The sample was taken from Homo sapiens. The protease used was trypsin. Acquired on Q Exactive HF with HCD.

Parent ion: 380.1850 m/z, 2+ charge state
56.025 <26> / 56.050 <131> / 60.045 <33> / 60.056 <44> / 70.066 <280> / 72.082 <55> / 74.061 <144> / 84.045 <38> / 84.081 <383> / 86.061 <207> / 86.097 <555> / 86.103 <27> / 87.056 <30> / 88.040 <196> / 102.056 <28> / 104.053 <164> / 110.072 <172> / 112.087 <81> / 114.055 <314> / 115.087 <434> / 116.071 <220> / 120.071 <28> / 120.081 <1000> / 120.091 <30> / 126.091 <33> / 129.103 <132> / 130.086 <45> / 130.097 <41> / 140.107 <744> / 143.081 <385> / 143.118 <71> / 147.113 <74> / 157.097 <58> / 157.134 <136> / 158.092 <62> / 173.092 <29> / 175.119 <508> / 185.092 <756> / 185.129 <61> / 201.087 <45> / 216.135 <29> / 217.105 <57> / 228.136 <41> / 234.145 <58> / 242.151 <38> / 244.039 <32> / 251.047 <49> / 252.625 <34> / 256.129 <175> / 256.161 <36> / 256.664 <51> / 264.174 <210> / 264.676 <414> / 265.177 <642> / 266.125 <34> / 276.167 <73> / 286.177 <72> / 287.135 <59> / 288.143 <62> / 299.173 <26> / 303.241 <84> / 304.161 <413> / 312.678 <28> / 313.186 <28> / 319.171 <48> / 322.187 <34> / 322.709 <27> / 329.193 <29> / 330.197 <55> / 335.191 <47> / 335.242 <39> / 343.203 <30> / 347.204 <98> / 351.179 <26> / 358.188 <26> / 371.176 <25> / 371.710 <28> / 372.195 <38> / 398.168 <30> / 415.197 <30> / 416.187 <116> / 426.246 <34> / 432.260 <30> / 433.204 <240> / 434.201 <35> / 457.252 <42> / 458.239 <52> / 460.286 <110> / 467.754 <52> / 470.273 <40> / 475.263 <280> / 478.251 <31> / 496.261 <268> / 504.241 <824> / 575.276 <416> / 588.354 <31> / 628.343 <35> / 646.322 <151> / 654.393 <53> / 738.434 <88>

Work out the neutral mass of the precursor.
758.355 Da, from (m/z − 1.00728) × 2.

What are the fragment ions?
175.119: y1+ +R
304.161: y2+ +E
433.204: y3+ +E
504.241: y4+ +A
252.625: y4++
575.276: y5+ +A
288.143: y5++
646.322: y6+ +A
114.055: b1+ +[Acetyl]-A
185.092: b2+ +A
256.129: b3+ +A
158.092: y1-NH3+
287.135: y2-NH3+
415.197: y3-H2O+
86.061: a1+
157.097: a2+
228.136: a3+
371.176: precursor-H2O++
84.045: Imm-E-H2O
102.056: Imm-E
112.087: Imm-R-NH3

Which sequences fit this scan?
[Acetyl]-AAAAEER - confident, 99%

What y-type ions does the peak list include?
y1, y2, y3, y4, y5 and y6.

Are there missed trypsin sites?
Zero.

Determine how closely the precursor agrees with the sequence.
theoretical_mz=380.1852; error=-0.6 ppm.

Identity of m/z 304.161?
Peak m/z 304.161 -> y2+: the last 2 residues (ER), charge 1+.